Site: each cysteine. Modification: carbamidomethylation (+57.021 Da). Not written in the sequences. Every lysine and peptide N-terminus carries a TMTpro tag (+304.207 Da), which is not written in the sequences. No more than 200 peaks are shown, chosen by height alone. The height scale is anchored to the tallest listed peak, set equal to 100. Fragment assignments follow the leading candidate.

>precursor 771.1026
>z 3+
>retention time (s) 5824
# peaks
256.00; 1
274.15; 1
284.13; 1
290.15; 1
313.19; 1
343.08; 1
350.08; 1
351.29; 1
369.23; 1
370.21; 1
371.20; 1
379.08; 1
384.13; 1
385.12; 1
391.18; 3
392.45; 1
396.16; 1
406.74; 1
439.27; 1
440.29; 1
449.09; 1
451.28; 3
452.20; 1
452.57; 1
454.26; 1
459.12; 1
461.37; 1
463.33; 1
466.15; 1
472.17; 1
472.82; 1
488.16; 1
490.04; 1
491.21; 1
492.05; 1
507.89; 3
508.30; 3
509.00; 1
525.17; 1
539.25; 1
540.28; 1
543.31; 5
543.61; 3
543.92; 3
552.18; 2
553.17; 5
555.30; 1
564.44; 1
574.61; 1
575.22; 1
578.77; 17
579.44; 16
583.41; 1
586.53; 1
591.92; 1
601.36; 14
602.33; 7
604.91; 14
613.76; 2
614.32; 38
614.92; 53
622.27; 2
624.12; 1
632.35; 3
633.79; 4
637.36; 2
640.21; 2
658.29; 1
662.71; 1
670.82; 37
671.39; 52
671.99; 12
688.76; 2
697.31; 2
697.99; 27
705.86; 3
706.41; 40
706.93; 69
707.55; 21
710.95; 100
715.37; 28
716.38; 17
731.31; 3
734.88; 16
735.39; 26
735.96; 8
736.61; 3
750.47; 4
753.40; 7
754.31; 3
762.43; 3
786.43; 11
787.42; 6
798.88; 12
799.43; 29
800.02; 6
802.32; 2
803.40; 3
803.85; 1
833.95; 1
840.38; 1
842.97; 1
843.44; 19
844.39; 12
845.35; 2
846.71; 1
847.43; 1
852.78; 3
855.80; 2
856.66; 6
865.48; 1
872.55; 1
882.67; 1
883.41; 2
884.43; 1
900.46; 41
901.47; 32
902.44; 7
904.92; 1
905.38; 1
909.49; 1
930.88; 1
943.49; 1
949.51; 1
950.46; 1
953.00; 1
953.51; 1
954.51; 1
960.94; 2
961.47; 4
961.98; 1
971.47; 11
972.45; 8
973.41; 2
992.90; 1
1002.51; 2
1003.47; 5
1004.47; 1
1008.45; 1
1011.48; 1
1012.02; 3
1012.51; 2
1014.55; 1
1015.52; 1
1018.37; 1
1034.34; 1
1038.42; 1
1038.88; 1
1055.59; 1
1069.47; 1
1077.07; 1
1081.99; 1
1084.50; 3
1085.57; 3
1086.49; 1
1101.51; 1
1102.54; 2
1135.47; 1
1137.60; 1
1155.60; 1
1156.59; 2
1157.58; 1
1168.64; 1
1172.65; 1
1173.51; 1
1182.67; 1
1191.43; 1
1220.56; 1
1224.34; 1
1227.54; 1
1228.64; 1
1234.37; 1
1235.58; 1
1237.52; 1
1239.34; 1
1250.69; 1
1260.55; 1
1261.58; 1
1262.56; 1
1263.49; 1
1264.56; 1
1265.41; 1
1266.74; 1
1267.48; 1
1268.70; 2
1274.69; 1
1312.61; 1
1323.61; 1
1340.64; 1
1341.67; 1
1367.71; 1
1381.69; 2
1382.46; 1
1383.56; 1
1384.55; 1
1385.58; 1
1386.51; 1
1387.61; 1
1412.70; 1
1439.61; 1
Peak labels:
- y3, 391.18
- y5, 601.36
- y6, 715.37
- y7, 786.43
- y8, 843.44
- y9, 900.46
- y10, 971.47
- y11, 1084.50
- y13^2, 613.76
- b3, 632.35
- b8, 1085.57
- b9, 1156.59
- b11^2, 671.39
- b12^2, 706.41
- b13^2, 735.39
- b15^2, 799.43
- y13-H2O^2, 604.91
- y12^2 or b9^2, 578.77
- y5 M+1, 602.33
- y6 M+1, 716.38
- y7 M+1, 787.42
- y8 M+1, 844.39
- y10 M+1, 972.45
- b8 M+1, 1086.49
- b9 M+1, 1157.58
Peptide: VIDPTLAAAALAGGANPLTDR, 0.98
Modified residues: only the fixed ones; Calculated monoisotopic mass: 2310.2868 Da; Precursor error: -0.4 ppm; Matched intensity: 36%; Bonds covered: 11 of 20; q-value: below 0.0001; Taxon: Streptomyces formicae

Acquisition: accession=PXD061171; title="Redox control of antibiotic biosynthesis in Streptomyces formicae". The sample is from Streptomyces formicae. Experimental condition: material: whole-cell biomass; medium: SFM agar; time: 5 days growth. Proteolysis was carried out with trypsin. Instrument = Orbitrap Eclipse; fragmentation = CID. Fragment tolerance: 0.5 m/z.